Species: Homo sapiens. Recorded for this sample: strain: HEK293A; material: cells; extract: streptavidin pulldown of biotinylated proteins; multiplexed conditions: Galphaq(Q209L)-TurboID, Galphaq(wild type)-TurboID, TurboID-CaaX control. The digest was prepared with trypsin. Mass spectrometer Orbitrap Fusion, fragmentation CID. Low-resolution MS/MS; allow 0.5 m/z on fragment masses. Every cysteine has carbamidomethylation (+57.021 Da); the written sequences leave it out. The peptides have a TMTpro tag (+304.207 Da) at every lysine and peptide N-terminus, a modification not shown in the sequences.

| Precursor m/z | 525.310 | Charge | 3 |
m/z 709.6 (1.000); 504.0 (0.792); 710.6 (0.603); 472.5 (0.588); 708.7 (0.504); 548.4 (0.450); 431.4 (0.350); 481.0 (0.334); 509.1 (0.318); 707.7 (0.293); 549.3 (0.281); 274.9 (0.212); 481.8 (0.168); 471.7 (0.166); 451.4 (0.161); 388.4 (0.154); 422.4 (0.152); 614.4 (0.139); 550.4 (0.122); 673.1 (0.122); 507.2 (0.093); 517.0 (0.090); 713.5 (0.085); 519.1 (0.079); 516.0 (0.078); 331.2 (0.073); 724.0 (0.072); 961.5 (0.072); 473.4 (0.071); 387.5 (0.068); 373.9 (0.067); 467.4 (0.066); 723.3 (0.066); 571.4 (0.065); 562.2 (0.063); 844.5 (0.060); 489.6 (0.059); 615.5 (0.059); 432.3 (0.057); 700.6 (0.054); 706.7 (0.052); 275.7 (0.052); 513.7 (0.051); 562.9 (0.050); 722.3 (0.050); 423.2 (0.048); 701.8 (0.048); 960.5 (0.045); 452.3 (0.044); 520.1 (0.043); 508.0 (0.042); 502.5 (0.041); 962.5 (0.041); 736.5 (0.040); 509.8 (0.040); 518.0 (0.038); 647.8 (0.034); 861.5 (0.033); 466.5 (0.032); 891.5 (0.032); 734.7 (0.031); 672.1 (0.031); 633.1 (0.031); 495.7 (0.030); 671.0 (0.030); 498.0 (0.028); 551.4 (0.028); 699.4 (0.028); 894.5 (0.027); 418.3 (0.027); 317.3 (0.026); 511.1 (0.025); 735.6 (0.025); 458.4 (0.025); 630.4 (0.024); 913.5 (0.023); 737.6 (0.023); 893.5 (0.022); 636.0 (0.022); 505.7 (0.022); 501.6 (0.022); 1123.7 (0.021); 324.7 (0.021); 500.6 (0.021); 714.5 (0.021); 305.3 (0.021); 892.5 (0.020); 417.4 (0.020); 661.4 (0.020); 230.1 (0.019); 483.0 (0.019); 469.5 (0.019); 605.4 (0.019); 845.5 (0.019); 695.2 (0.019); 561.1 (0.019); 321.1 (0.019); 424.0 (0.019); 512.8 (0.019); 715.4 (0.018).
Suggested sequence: RAEAEVYK (likely, 80%)
Neutral mass: 1572.908 Da
Assignments:
431.4 → b5++
451.4 → y1+
452.3 → y1+ 13C
471.7 → b6-H2O++
481.0 → b6++
548.4 → y7-H2O++
614.4 → y2+
615.5 → y2+ 13C
661.4 → b3+
713.5 → y3+
861.5 → b5+
913.5 → y5+
960.5 → b6+
1123.7 → b7+